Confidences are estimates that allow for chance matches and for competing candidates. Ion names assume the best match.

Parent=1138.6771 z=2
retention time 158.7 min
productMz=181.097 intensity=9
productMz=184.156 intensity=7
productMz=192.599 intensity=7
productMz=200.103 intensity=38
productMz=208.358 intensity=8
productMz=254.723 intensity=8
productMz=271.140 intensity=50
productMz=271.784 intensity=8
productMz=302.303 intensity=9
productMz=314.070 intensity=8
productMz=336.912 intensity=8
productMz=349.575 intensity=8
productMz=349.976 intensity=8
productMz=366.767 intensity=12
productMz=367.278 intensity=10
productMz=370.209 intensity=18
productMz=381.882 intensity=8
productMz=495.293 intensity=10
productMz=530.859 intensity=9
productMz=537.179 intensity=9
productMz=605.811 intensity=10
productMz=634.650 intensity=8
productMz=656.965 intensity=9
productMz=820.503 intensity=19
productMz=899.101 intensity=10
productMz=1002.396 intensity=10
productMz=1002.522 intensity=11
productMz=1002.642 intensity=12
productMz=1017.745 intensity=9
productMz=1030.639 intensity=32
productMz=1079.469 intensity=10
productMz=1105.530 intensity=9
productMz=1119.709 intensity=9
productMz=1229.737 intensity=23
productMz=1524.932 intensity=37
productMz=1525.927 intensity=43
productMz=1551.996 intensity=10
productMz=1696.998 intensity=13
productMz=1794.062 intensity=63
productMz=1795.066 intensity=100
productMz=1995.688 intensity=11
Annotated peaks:
* 820.503 = y8
* 1030.639 = y10
* 1229.737 = y12
* 1524.932 = y15
* 1696.998 = y17
* 1794.062 = y18
* 200.103 = b2
* 271.140 = b3
* 370.209 = b4
* 495.293 = internal-PVVAQ
* 1525.927 = y15 iso1
* 1795.066 = y18 iso1
Proposed sequence: AQAVLPTAPVVAQPIPAPLPAVR 90%
Elemental formula: C106H178N28O27 | Calculated monoisotopic mass: 2275.3416 Da | Share of listed intensity explained: 63% | Measured neutral mass: 2275.340 Da | Stretches of unproven order: A1-Q2, T7-A8, P9-V11, A12-Q13, P14-I15, P16-R23

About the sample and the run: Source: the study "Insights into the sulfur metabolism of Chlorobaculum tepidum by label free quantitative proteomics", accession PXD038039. The sample originates from Chlorobaculum tepidum TLS. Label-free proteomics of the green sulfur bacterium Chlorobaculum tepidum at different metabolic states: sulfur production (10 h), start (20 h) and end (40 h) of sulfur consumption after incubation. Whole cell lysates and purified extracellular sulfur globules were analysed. For digestion, trypsin was used. Precursor fragmentation: HCD.